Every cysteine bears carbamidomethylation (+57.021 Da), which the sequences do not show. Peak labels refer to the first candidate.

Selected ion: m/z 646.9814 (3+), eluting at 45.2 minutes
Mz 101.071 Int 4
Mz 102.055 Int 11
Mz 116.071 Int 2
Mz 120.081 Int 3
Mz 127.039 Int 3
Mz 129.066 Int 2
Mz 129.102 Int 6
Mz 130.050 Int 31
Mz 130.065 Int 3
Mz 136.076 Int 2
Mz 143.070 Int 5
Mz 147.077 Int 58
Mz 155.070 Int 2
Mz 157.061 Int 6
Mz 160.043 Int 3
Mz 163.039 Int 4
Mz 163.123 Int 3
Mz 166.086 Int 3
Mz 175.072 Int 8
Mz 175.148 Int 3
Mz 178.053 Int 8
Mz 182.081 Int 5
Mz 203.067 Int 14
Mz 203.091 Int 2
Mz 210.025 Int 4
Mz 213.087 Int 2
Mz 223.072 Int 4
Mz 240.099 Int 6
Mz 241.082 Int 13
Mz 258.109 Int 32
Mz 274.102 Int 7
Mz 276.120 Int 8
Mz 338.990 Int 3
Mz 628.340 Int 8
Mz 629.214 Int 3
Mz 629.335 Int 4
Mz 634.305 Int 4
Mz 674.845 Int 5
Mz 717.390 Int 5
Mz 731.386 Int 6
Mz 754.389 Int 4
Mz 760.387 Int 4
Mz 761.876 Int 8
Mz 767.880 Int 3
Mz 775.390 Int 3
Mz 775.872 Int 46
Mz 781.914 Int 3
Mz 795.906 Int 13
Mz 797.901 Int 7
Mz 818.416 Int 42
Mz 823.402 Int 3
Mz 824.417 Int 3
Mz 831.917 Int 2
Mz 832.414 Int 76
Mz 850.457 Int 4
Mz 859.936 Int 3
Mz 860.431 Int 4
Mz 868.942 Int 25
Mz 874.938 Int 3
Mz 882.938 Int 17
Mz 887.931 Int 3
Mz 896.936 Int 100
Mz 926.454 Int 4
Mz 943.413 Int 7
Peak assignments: 147.077 y1, 276.120 y2, 754.389 y12 2+, 797.901 y13 2+, 868.942 y15 2+, 926.454 y16 2+, 203.067 b2, 274.102 b3, 943.413 b9, 634.305 b12 2+, 775.872 b14 2+, 832.414 b15 2+, 896.936 b16 2+, 129.066 y1-H2O, 130.050 y1-NH3, 258.109 y2-H2O, 824.417 y14-H2O 2+, 859.936 y15-H2O 2+, 860.431 y15-NH3 2+, 823.402 b15-H2O 2+, 887.931 b16-H2O 2+, 175.072 a2, 101.071 Imm-Q, 102.055 Imm-E
Plausible peptides:
1. SDAASPREEPRAPWIEQ | 99%
Monoisotopic mass: 1937.9232 Da
Precursor error: -0.4 ppm
Intensity explained: 67%
Cleavages seen: 10 of 16
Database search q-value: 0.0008
Source protein: HLA class I histocompatibility antigen, B alpha chain (HLA-B, P01889)
Location: 62-78
Taxon: Homo sapiens
Residues the ladder does not order: P6-E9, P10-A12, P13-W14

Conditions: Sample: Homo sapiens. Sample conditions: genotype: CPE knockout. These are peptides measured without any protease digest. Data were collected on Orbitrap Exploris 480.